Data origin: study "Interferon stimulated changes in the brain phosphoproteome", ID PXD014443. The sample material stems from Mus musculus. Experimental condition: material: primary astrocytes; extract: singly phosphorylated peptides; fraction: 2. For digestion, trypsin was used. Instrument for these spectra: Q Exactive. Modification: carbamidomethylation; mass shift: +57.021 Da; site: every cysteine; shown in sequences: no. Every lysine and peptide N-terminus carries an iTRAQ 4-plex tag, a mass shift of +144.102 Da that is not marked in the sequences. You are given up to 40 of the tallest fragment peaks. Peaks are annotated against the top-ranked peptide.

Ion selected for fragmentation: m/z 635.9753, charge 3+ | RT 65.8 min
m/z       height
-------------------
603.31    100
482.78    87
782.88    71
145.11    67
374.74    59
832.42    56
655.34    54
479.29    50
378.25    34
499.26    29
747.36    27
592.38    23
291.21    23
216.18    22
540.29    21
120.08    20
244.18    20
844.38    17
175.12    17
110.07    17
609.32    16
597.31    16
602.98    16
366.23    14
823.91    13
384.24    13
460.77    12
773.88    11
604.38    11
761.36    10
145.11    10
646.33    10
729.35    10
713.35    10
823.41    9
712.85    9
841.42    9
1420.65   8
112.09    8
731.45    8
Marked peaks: y1 291.21 | y2 378.25 | y3 479.29 | y4 592.38 | y5 2+ 374.74 | y7 2+ 482.78 | y8 2+ 540.29 | y10 2+ 655.34 | y11 2+ 712.85 | b1 244.18 | y5-NH3 731.45 | y5-NH3 2+ 366.23 | y10-H2O 2+ 646.33 | y12-H3PO4 2+ 747.36 | y13-H3PO4 2+ 782.88 | b3-H3PO4 384.24 | b4-H3PO4 499.26 | b6-H3PO4 729.35 | b7-H3PO4 844.38 | a1 216.18 | precursor-H3PO4 3+ 603.31 | R-NH3 immonium 112.09 | whole tag 145.11 | y11 2+ isotope 713.35
Proposed sequence: VAS(ph)DTEDTDRITSK, 98%
Error: +3.6 ppm | Backbone bonds with an ion: 10 of 13 | Taxon: Mus musculus | Order taken from the database: A2-S3, T5-E6, T8-D9